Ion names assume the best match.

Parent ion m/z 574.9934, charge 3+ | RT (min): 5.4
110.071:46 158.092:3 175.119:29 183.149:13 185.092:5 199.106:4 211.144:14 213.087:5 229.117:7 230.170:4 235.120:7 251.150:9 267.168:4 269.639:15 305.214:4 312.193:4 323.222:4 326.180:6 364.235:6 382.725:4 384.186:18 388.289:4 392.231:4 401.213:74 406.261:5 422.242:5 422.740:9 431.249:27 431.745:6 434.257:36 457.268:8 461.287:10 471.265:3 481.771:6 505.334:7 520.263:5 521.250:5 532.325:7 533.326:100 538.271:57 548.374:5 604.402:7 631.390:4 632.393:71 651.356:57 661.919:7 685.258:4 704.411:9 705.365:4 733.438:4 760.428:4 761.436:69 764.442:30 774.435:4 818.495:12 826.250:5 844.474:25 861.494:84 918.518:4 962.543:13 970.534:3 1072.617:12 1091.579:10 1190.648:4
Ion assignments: {"175.12": "y_1 +R", "401.21": "y_3 +PE", "538.27": "y_4 +H", "269.64": "y_4++", "651.36": "y_5 +L", "326.18": "y_5++", "764.44": "y_6 +L", "382.73": "y_6++", "861.49": "y_7 +P", "431.25": "y_7++", "962.54": "y_8 +T", "481.77": "y_8++", "1091.58": "y_9 +E", "1190.65": "y_10 +V", "434.26": "b_1 +(tmtpro)-E", "533.33": "b_2 +V", "632.39": "b_3 +V", "761.44": "b_4 +E", "1072.62": "b_7 +TPL", "158.09": "y_1-NH3", "384.19": "y_3-NH3", "520.26": "y_4-H2O", "521.25": "y_4-NH3", "422.24": "y_7-H2O++", "422.74": "y_7-NH3++", "844.47": "b_5-H2O", "406.26": "a_1", "505.33": "a_2", "604.40": "a_3", "733.44": "a_4", "183.15": "internal PL-CO", "199.11": "internal TP", "211.14": "internal PL", "229.12": "internal VE", "235.12": "internal HP", "251.15": "internal LH", "312.19": "internal TPL", "364.24": "internal LLH", "461.29": "internal PLLH", "110.07": "immonium H", "305.21": "cleaved tag"}
Peptide: (tmtpro)-EVVETPLLHPER (confidence 99%)
Formula: C71[13C]7H128N18[15N]2O23 | Theoretical neutral mass: 1721.9637 Da | Precursor error: -3.1 ppm | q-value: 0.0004 | Protein: 26S proteasome regulatory subunit 7 (PSMC2, P35998) | Location: 189-200 | Organism: Homo sapiens

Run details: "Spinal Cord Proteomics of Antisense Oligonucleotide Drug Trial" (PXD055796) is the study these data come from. Organism: Homo sapiens. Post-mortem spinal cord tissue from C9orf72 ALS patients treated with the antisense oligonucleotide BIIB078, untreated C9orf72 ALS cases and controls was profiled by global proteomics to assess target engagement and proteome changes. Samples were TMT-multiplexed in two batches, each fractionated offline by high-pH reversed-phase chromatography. Recorded for this sample: run type: fraction series; material: spinal cord tissue; extract: high-pH reversed-phase peptide fraction; fraction: 58. Digestion enzyme: trypsin. Fragmentation was carried out by HCD, with Orbitrap Astral as the instrument.